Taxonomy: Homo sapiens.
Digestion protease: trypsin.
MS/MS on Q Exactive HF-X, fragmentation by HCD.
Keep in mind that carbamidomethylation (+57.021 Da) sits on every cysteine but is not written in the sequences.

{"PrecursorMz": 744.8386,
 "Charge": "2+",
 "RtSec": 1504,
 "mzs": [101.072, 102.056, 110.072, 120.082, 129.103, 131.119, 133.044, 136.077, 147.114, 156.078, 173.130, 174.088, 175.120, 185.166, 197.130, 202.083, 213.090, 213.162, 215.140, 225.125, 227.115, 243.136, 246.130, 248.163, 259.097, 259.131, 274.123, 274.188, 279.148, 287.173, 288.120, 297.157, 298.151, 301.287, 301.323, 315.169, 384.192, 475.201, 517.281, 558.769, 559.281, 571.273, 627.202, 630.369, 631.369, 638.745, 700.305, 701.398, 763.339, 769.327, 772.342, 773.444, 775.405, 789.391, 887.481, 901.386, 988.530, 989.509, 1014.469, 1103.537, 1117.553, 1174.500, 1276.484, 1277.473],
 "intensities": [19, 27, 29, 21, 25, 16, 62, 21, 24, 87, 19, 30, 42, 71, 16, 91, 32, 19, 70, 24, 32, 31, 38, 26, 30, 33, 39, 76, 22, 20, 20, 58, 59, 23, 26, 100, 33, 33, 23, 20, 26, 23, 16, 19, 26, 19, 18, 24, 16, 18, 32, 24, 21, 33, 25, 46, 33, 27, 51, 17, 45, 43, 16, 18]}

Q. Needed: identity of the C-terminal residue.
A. H (histidine).

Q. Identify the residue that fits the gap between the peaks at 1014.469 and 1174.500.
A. A gap of 160.031 fits cysteine (C) with carbamidomethylation, residue mass 160.031.

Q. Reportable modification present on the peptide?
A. No reportable modification.

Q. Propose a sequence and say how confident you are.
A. NSLCIENSCIAAH
Confidence: high, 99%

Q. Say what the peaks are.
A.
102.056 → imm. E
110.072 → imm. H
133.044 → imm. C(cam)
156.078 → y_1
174.088 → a_2
202.083 → b_2
227.115 → y_2
287.173 → a_3
297.157 → b_3-18
298.151 → y_3
315.169 → b_3
475.201 → b_4
571.273 → y_5
700.305 → b_6-17
772.342 → y_7
901.386 → y_8
1014.469 → y_9
1174.500 → y_10

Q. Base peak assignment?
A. At m/z 315.169: b_3, corresponding to the first 3 residues (NSL), charge 1+.

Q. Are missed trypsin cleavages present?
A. None were missed.